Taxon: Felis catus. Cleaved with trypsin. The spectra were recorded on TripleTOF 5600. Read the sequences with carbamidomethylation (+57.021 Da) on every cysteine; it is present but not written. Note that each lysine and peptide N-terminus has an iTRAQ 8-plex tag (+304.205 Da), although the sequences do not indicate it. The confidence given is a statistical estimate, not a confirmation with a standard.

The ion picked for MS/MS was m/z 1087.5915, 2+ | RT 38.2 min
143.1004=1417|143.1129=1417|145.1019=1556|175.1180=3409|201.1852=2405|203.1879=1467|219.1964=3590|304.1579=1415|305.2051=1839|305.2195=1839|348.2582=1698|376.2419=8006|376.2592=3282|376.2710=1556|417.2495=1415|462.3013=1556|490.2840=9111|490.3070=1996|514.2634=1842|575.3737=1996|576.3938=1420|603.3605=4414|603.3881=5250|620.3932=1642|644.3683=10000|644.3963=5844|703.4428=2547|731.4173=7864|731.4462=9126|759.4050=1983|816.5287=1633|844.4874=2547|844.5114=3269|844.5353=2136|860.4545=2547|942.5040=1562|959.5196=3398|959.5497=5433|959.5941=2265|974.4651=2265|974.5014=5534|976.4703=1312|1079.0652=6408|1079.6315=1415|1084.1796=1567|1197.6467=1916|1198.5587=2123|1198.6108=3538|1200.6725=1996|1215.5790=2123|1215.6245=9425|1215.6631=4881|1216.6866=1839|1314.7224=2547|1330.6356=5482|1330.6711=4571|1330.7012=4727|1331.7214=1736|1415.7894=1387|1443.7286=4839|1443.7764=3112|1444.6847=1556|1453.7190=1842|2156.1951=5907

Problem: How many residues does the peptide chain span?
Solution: Its length is 16 residues.

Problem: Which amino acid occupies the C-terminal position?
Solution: Arginine, symbol R.

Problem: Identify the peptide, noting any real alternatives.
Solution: ANLQIDQINTDLNLER, confident, 99%

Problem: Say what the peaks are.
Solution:
y(1)	175.1180
y(2)	304.1579
a(1)	348.2582
y(3)	417.2495
a(2)	462.3013
b(2)	490.2840
y(4)-NH3	514.2634
a(3)	575.3737
b(3)	603.3881
y(5)	644.3683
a(4)	703.4428
b(4)	731.4462
y(6)	759.4050
a(5)	816.5287
b(5)	844.5114
y(7)	860.4545
b(6)-NH3	942.5040
b(6)	959.5497
y(8)	974.5014
parent-NH3++	1079.0652
y(10)-NH3	1198.6108
b(8)	1200.6725
y(10)	1215.6245
b(9)	1314.7224
y(11)	1330.6711
b(10)	1415.7894
y(12)	1443.7286

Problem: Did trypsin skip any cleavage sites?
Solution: None.